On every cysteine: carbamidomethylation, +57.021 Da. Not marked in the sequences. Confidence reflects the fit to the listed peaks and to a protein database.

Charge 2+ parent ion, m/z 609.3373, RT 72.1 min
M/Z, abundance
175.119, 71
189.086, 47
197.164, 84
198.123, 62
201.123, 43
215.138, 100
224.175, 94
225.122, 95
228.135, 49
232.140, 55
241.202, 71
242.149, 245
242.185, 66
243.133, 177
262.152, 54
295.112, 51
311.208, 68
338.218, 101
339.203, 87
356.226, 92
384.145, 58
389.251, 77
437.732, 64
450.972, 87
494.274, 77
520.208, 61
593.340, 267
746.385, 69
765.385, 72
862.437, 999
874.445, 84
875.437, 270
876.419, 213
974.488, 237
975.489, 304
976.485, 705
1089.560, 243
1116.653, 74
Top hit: KLNPGDVYVGR - confident, 99%
Modified residues: none | Formula: C54H88N16O16 | Theoretical neutral mass: 1216.6564 Da | Bond coverage: 8 of 10 | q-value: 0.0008 | Order not shown by the fragments: G5-D6, Y8-V9
Annotated peaks: {"175.119": "y(1)", "224.175": "b(2)-H2O", "228.135": "int LN", "232.140": "y(2)", "242.185": "b(2)", "338.218": "b(3)-H2O", "339.203": "b(3)-NH3", "356.226": "b(3)", "494.274": "y(4)", "593.340": "y(5)", "765.385": "y(7)", "862.437": "y(8)", "976.485": "y(9)", "1089.560": "y(10)"}

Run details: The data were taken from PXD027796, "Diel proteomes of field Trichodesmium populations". Field populations of the nitrogen-fixing cyanobacterium Trichodesmium were sampled over a diel cycle in the subtropical Atlantic to follow day-night oscillations of the proteome. Colonies were collected in biological triplicate at several time points, and the study asks how photosynthesis and nitrogen fixation can occur together during the day. Sample details: organism: Trichodesmium; material: colonies of mixed morphology; setting: open ocean surface, subtropical Atlantic; extract: SDS protein extract, tryptic digest. Protease used: trypsin. Which instrument? Q Exactive HF.